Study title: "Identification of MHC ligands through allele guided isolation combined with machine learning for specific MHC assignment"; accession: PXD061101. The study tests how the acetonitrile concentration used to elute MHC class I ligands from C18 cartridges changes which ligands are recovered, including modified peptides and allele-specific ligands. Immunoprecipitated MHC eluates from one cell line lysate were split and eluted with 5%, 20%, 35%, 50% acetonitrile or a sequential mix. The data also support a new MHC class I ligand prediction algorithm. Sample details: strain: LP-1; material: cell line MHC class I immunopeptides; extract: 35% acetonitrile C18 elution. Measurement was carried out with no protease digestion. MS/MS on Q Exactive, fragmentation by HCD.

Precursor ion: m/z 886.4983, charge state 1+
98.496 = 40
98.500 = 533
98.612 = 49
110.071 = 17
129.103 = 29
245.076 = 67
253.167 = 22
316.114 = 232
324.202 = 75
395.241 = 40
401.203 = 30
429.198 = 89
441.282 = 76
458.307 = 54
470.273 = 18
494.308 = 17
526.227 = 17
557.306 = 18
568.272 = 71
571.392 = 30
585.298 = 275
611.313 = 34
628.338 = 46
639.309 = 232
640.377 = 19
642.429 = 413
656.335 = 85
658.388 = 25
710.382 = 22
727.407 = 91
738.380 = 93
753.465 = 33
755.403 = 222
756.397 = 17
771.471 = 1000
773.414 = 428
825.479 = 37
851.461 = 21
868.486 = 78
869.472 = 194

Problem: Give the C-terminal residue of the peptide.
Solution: It is leucine or isoleucine (L/I).

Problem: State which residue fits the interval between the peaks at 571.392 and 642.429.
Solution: It works out to 71.037, which fits alanine (A) (residue mass 71.037).

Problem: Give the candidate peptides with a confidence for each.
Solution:
  DEAIRAVL (0.99)

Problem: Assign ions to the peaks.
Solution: 245.076 (b2); 316.114 (b3); 401.203 (a4); 429.198 (b4); 441.282 (y4-17); 458.307 (y4); 470.273 (int(EAIR)); 557.306 (a5); 568.272 (b5-17); 571.392 (y5); 585.298 (b5); 628.338 (a6); 639.309 (b6-17); 642.429 (y6); 656.335 (b6); 727.407 (a7); 738.380 (b7-17); 753.465 (y7-18); 755.403 (b7); 771.471 (y7); 868.486 (precursor-18); 869.472 (precursor-17)

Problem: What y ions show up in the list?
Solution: y4, y5, y6 and y7.

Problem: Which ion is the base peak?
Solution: Peak m/z 771.471 -> y7: the last 7 residues (EAIRAVL), charge 1+.

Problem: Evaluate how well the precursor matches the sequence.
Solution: Theory gives m/z 886.4993; the error is then -1.1 ppm.